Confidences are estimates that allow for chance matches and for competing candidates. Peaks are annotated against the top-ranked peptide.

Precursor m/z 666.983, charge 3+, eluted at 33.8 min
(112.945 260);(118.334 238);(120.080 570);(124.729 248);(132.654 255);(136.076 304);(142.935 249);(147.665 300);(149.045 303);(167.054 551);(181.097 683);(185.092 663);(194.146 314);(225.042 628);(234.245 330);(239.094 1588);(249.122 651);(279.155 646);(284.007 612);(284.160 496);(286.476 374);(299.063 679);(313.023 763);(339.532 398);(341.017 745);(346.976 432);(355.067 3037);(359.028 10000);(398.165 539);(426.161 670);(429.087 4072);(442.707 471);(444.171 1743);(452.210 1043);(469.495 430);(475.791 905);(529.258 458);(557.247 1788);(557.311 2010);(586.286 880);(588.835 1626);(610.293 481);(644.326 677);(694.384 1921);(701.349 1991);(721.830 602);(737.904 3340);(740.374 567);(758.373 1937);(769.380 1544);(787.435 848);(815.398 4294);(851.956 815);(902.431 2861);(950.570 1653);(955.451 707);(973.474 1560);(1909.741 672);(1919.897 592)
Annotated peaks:
| m/z | ion |
|---|---|
| 185.09 | b2 |
| 279.16 | y5^2+ |
| 426.16 | b5-H2O |
| 442.71 | y10-H2O^2+ |
| 444.17 | b5 |
| 529.26 | y12-NH3^2+ |
| 557.25 | b6 |
| 557.31 | y5 |
| 586.29 | y13^2+ |
| 644.33 | y6 |
| 701.35 | y7 |
| 740.37 | y8-H2O |
| 758.37 | y8 |
| 769.38 | y17-H2O^2+ |
| 815.40 | y9 |
| 902.43 | y10 |
| 955.45 | y11-H2O |
| 973.47 | y11 |
Candidates, best first:
1. PSSGN[Deamidated]IPSSPTASGGGSPTSPR - 0.99
Mods: deamidation on N5; Calculated monoisotopic mass: 1997.9290 Da; Matched intensity: 36%; Backbone bonds with an ion: 11 of 21; Protein: Bridging integrator 2 (BIN2, Q9UBW5); Location: 428-449; Organism: Homo sapiens; Measured neutral mass: 1997.927 Da

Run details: The analysed material came from Homo sapiens. The protease used was trypsin. Ions fragmented via HCD.